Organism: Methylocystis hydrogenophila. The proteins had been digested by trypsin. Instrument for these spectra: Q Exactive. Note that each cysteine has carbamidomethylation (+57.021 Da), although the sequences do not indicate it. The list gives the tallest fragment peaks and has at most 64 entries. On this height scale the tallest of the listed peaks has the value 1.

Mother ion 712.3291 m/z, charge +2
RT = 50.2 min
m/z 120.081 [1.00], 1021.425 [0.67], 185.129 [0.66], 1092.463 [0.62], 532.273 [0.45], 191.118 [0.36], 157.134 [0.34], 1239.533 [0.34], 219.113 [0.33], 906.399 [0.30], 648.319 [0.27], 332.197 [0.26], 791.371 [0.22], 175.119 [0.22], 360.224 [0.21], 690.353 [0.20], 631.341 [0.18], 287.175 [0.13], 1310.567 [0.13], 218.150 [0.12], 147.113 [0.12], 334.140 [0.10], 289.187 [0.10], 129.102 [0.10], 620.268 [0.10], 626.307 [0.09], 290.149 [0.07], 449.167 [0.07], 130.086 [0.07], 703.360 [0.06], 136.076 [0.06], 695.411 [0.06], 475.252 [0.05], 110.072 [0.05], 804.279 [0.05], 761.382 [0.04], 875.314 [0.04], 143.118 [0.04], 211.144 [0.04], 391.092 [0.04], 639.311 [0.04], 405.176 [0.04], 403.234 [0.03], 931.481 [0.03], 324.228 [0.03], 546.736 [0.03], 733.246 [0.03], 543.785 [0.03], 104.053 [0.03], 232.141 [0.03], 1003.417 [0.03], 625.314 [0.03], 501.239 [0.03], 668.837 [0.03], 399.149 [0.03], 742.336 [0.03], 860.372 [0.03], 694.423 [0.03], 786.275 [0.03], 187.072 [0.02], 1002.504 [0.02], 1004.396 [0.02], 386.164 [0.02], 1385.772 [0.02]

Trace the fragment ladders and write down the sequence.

The neutral mass is 1422.644 Da for the 2+ precursor at m/z 712.3291.

y ladder, starting at 19.018 for water plus a proton, read from the C-terminus:
y1 147.113: +128.095 = K
y2 218.150: +71.037 = A
y3 289.187: +71.037 = A
y4 360.224: +71.037 = A
y5 475.252: +115.028 = D
y6 532.273: +57.021 = G
y7 631.341: +99.068 = V
y8 791.371: +160.030 = C(+57.02)
y9 906.399: +115.028 = D
y10 1021.425: +115.026 = D
y11 1092.463: +71.038 = A
y12 1239.533: +147.070 = F
y13 1310.567: +71.034 = A
Spacing between the final y ion and MH+: 113.08 = L/I

b series, reading in from the N-terminus, initial value a proton (1.007):
b2 185.129: +184.122 = a gap consistent with A + L/I
b3 332.197: +147.068 = F
b4 403.234: +71.037 = A

The peptide that matches is IAFADDCVGDAAAK, with a calculated mass of 1422.645 Da. These steps cannot tell L from I.

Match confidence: 0.99
Annotation: 120.081 (imm(F)) | 129.102 (y1-H2O) | 130.086 (y1-NH3) | 147.113 (y1) | 157.134 (a2) | 185.129 (b2) | 187.072 (int AD) | 191.118 (int AF-CO) | 218.150 (y2) | 219.113 (int AF) | 289.187 (y3) | 290.149 (int AFA) | 332.197 (b3) | 334.140 (int FAD) | 360.224 (y4) | 391.092 (int DDC) | 403.234 (b4) | 405.176 (int AFAD) | 449.167 (int FADD) | 475.252 (y5) | 532.273 (y6) | 546.736 (y11(2+)) | 620.268 (y12(2+)) | 631.341 (y7) | 791.371 (y8) | 906.399 (y9) | 1003.417 (y10-H2O) | 1004.396 (y10-NH3) | 1021.425 (y10) | 1092.463 (y11) | 1239.533 (y12) | 1310.567 (y13)